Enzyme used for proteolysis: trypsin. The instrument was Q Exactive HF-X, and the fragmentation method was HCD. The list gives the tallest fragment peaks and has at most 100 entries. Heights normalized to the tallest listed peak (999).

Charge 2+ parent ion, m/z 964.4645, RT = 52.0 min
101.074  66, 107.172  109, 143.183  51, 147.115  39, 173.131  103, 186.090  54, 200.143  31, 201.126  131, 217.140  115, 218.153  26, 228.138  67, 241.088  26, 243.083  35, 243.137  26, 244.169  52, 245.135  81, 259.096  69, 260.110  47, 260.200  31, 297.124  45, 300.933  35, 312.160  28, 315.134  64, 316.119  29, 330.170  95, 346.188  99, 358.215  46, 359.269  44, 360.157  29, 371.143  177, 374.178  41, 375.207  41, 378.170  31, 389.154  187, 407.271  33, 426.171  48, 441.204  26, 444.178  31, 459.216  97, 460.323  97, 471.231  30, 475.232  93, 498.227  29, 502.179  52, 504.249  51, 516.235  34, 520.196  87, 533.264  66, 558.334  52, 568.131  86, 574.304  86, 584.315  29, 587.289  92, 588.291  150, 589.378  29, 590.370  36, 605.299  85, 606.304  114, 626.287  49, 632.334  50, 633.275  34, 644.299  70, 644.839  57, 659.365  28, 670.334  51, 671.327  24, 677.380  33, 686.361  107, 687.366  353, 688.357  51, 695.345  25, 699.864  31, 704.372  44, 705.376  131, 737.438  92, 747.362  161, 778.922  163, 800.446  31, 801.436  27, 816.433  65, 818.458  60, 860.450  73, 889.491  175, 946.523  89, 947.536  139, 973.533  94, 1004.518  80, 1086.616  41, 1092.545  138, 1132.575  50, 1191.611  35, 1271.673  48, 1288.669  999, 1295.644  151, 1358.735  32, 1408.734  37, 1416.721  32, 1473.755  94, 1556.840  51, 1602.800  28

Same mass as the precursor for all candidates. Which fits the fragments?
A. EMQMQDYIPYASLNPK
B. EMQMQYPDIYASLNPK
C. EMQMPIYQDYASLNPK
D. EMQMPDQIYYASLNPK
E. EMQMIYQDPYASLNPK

Choose E, EMQMIYQDPYASLNPK.

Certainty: 99%
Ions assigned:
* 147.115 = y1
* 243.083 = b2-H2O
* 244.169 = y2
* 358.215 = y3
* 371.143 = b3-H2O
* 389.154 = b3
* 502.179 = b4-H2O
* 520.196 = b4
* 558.334 = y5
* 633.275 = b5
* 889.491 = y8
* 1004.518 = y9
* 1132.575 = y10
* 1295.644 = y11
* 1408.734 = y12